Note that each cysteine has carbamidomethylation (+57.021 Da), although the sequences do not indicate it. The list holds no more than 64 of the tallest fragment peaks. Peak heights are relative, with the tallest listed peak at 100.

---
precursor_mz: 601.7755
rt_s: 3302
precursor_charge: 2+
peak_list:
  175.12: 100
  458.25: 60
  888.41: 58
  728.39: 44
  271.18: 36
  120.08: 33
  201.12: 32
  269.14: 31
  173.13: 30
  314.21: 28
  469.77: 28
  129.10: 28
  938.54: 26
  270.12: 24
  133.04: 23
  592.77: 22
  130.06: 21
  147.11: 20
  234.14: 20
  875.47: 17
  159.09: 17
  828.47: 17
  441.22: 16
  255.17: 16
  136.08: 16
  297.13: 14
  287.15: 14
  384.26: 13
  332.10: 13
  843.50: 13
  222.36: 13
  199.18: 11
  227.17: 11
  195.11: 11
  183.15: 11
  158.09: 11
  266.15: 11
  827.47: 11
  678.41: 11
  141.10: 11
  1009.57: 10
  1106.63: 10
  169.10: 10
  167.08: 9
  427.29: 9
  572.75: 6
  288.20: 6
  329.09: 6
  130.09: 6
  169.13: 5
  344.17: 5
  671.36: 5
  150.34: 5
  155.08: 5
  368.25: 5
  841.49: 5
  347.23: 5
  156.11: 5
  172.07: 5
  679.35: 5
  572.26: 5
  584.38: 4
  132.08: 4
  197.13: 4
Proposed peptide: QWCGNVPWR (confidence 0.99)
Chemical formula: C54H75N17O13S | Intensity explained: 37% | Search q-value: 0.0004 | Protein's organism: Mus musculus | Precursor neutral mass: 1201.536 Da
Annotation: 175.12: y(1), 458.25: y(3), 671.36: y(5), 728.39: y(6), 888.41: y(7), 158.09: y(1)-NH3, 344.17: y(2)-NH3, 441.22: y(3)-NH3, 297.13: b(2)-H2O, 287.15: a(2), 592.77: precursor-H2O(2+), 332.10: internal CGN, 133.04: immonium C(cam), 159.09: immonium W

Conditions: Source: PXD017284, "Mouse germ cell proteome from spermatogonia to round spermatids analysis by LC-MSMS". Sample: Mus musculus. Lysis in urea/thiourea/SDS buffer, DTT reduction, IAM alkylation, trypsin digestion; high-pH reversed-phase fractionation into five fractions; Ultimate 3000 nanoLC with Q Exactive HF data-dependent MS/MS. Experimental condition: material: male germ cells; fraction: fraction 5. enzyme=trypsin. Fragmentation by HCD; spectra measured on Q Exactive HF.